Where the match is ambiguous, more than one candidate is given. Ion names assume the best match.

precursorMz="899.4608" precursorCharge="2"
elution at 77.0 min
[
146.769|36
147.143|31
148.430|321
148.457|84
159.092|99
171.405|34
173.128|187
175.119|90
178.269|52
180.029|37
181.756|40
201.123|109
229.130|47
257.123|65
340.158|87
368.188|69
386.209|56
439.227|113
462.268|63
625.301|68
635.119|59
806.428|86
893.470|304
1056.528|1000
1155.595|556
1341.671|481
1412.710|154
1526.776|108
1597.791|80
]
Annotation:
175.119 → y1 +R
462.268 → y4 +TSV
806.428 → y8
893.470 → y9 +S
1056.528 → y10 +Y
1155.595 → y11 +V
1341.671 → y12 +W
1412.710 → y13 +A
1526.776 → y15 +GG
1597.791 → y16 +A
201.123 → b2 +TV
386.209 → b5 +AGG
368.188 → b5-H2O
439.227 → b6-H2O
625.301 → b7-H2O
173.128 → a2
257.123 → int(AGGA)
159.092 → immonium W
Top candidate: TVAGGAWVYSTTAATSVR
Probability correct: 0.99
Error: +0.7 ppm; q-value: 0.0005; Precursor neutral mass: 1796.907 Da

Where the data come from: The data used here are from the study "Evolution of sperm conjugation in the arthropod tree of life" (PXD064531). Peptides were generated by digestion with trypsin. For these measurements the instrument was Orbitrap Fusion Lumos.